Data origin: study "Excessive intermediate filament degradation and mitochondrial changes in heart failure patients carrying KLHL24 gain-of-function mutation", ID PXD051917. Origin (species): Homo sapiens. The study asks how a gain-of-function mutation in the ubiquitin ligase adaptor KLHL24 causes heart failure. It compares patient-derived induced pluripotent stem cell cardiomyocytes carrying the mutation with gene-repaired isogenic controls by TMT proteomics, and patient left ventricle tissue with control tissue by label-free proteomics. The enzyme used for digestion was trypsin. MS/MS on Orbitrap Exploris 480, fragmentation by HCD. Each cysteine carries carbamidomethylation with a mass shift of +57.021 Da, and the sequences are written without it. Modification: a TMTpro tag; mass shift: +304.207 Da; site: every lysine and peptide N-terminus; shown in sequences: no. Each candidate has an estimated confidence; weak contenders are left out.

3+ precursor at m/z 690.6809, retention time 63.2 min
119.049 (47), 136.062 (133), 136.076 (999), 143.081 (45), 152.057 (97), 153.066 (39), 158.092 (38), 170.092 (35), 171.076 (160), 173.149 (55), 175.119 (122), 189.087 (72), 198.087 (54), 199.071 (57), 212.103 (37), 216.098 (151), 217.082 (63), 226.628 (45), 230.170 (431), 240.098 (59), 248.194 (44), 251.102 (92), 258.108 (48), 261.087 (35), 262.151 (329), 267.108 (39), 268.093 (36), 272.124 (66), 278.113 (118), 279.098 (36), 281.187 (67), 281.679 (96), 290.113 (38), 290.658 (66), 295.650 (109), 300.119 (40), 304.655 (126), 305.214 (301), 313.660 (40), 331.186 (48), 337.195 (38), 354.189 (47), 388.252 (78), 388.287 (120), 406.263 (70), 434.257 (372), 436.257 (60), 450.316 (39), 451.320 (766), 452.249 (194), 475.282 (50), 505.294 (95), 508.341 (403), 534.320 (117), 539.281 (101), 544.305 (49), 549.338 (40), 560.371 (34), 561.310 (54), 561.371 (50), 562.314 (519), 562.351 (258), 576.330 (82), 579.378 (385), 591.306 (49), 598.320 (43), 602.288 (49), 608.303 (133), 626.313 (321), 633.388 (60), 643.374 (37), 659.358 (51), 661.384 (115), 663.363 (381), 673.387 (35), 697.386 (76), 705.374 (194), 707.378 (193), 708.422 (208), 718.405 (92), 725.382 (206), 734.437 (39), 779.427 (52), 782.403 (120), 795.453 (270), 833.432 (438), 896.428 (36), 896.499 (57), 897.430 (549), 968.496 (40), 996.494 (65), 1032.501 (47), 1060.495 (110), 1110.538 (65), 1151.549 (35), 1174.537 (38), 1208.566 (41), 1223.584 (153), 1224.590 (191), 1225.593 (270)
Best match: M(+15.99)SSVGDYNTSEQK (confident)
Molecular formula: C74[13C]14H142N18[15N]4O32S
Precursor mass error: -1.1 ppm
From protein: Bone morphogenetic protein 5 (BMP5, P22003)
Species: Homo sapiens
Precursor neutral mass: 2069.021 Da
Explained peaks: {"136.076": "immonium Y", "272.124": "internal VGD", "281.679": "y2-NH3++", "305.214": "cleaved tag", "451.320": "y1", "452.249": "b1", "475.282": "b2-CH4SO", "539.281": "b2", "561.371": "y2-H2O", "562.314": "b3-CH4SO", "562.351": "y2-NH3", "579.378": "y2", "598.320": "a3", "608.303": "b3-H2O", "626.313": "b3", "661.384": "b4-CH4SO", "697.386": "a4", "707.378": "b4-H2O", "708.422": "y3", "718.405": "b5-CH4SO", "725.382": "b4", "782.403": "b5", "795.453": "y4", "833.432": "b6-CH4SO", "896.499": "y5", "897.430": "b6", "996.494": "b7-CH4SO", "1032.501": "a7", "1060.495": "b7", "1110.538": "b8-CH4SO", "1174.537": "b8"}